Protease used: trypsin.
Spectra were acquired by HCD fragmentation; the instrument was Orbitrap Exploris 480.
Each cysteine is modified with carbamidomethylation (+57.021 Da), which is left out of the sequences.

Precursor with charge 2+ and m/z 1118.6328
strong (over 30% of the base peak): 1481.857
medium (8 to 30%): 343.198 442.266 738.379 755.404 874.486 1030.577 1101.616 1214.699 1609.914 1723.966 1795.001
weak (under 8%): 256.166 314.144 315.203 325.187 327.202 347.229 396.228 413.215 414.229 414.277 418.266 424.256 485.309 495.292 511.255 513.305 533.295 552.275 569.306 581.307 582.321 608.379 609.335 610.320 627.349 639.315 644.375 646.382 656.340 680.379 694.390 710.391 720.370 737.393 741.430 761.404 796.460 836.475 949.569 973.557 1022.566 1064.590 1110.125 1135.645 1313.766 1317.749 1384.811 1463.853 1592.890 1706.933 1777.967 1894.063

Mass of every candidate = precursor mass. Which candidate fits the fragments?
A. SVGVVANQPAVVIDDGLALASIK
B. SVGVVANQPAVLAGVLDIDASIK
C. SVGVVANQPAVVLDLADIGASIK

B, namely SVGVVANQPAVLAGVLDIDASIK. Matched b and y ions: 17 for A, 25 for B and 17 for C.

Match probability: 99%
Explained peaks:
- internal VGV, 256.166
- internal ANQ, 314.144
- a4, 315.203
- b4-18, 325.187
- internal GVVA, 327.202
- b4, 343.198
- y3, 347.229
- internal VANQ, 413.215
- y4, 418.266
- b5-18, 424.256
- b5, 442.266
- a6, 485.309
- b6-18, 495.292
- b6, 513.305
- y5, 533.295
- b7-18, 609.335
- b7-17, 610.320
- b7, 627.349
- y6, 646.382
- b8-18, 737.393
- b8-17, 738.379
- y15^2, 741.430
- b8, 755.404
- y7, 761.404
- y16-18^2, 796.460
- y8, 874.486
- y9, 973.557
- b11, 1022.566
- y10, 1030.577
- y11, 1101.616
- precursor-17^2, 1110.125
- b12, 1135.645
- y12, 1214.699
- y13, 1313.766
- y14, 1384.811
- y15-18, 1463.853
- y15, 1481.857
- y16-17, 1592.890
- y16, 1609.914
- y17-17, 1706.933
- y17, 1723.966
- y18-17, 1777.967
- y18, 1795.001
- y19, 1894.063